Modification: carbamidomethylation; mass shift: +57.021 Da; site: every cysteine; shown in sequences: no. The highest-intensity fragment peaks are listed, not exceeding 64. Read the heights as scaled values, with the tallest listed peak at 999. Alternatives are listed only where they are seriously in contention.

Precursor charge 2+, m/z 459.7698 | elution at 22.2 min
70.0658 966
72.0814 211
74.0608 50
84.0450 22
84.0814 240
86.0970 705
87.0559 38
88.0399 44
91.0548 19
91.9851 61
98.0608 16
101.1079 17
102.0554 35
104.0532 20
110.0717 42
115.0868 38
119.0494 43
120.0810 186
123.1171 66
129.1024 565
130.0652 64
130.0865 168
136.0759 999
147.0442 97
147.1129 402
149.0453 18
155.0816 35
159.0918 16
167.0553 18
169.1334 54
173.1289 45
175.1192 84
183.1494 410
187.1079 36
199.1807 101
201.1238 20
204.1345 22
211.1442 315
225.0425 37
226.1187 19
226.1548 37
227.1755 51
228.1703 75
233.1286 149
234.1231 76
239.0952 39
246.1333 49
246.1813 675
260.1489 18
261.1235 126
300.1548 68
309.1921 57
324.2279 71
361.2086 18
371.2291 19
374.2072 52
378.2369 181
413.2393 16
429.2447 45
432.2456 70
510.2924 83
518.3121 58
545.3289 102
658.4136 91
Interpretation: YPLIADVK
Estimated confidence: very strong, 99%
Molecular formula: C44H71N9O12
Bonds covered: 7 of 7
From protein: Thioredoxin peroxidase (DYL72_11195, A0A191W1Y9)
Taxon: Vibrio anguillarum
Neutral mass: 917.525 Da
Order not shown by the fragments: none
What each peak is:
- 70.0658: immonium P
- 72.0814: immonium V
- 84.0814: immonium K-NH3
- 86.0970: immonium L/I
- 88.0399: immonium D
- 101.1079: immonium K
- 129.1024: y1-H2O
- 130.0865: y1-NH3
- 136.0759: immonium Y
- 147.1129: y1
- 183.1494: internal PL-CO
- 199.1807: internal LI-CO
- 211.1442: internal PL
- 227.1755: internal LI
- 228.1703: y2-H2O
- 233.1286: a2
- 246.1813: y2
- 261.1235: b2
- 300.1548: internal IAD
- 324.2279: internal PLI
- 361.2086: y3
- 374.2072: b3
- 378.2369: y7++
- 413.2393: internal LIAD
- 432.2456: y4
- 510.2924: internal PLIAD
- 545.3289: y5
- 658.4136: y6

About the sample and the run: Sampled organism(s): Vibrio anguillarum. Protease for the digest: trypsin. Instrument and fragmentation method: Q Exactive, HCD.